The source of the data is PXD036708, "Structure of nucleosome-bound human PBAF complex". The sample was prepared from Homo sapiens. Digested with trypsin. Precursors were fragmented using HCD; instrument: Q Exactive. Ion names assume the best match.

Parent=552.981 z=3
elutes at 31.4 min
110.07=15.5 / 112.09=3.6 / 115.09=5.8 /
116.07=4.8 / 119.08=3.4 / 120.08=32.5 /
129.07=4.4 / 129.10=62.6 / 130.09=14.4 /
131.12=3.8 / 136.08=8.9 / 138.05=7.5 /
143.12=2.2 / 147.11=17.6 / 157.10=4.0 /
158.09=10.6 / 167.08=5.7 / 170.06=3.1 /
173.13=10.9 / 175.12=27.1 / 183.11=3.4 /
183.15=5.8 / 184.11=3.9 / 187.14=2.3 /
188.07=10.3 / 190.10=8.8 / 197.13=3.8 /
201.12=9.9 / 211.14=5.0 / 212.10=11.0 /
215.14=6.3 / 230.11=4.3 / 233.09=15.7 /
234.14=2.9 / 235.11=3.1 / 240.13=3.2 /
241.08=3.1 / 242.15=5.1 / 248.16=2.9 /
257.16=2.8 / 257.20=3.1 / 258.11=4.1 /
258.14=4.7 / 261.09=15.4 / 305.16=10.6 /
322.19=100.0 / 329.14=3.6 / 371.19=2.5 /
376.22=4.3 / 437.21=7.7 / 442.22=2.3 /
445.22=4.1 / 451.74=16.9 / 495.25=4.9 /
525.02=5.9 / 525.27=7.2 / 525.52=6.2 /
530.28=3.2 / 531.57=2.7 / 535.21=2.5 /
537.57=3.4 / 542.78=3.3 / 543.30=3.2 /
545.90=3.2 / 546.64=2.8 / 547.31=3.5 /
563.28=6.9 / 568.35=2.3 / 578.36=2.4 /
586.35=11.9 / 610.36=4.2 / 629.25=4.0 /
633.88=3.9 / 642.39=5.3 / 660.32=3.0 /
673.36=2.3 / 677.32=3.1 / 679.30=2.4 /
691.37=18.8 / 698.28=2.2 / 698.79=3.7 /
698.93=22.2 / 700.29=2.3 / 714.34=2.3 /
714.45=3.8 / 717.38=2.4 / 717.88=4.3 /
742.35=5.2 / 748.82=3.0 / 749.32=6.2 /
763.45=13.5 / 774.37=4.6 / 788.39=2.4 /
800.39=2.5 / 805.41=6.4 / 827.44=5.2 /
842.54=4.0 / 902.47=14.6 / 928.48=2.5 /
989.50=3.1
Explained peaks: 147.11 -> y1 +K; 376.22 -> y3 +TQ; 586.35 -> y5 +PL; 714.45 -> y6 +K; 842.54 -> y7 +K; 578.36 -> y10 2+ +EAI; 642.39 -> y11 2+ +Q; 698.93 -> y12 2+ +I; 763.45 -> y13 2+ +E; 261.09 -> b2 +ME; 129.10 -> y1-H2O; 130.09 -> y1-NH3; 257.16 -> y2-H2O; 258.14 -> y2-NH3; 568.35 -> y5-H2O; 633.88 -> y11-NH3 2+; 233.09 -> a2; 547.31 -> precursor-NH3 3+
Peptide call: MEIQEAIKKPLTQK [firm, 99%]
Molecular formula: C73H129N19O22S; Monoisotopic mass: 1655.9280 Da; Protein match: SWI/SNF-related matrix-associated actin-dependent regulator of chromatin subfamily D member 2 (SMARCD2, Q92925); Protein's organism: Homo sapiens; Order taken from the database: E5-I7, P10-L11, T12-Q13